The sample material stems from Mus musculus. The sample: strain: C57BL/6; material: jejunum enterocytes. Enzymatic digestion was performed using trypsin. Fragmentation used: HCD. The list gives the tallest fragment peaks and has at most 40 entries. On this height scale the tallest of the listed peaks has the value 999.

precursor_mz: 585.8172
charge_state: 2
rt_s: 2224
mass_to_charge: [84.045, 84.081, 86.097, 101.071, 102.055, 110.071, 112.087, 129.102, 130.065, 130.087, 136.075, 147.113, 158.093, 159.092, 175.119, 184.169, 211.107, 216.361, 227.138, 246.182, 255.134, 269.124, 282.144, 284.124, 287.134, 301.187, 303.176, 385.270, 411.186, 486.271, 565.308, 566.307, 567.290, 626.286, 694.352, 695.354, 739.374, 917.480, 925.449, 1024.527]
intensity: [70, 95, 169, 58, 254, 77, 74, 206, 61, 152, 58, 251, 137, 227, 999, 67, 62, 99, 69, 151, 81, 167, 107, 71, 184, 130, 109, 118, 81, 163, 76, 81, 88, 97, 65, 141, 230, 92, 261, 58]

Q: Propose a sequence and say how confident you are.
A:
1. RPENELWVK (confidence 99%)

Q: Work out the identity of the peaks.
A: b7 (925.449), imm. E (102.055), y1 (147.113), b6 (739.374), imm. W (159.092), y1-H2O (129.102), imm. L/I (86.097), y1-NH3 (130.087), y2 (246.182), b5 (626.286), imm. K-NH3 (84.081), y7 (917.480), imm. R-NH3 (112.087), imm. E-H2O (84.045), b8 (1024.527)

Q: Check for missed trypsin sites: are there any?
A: The peptide contains none.

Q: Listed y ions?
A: y1, y2 and y7.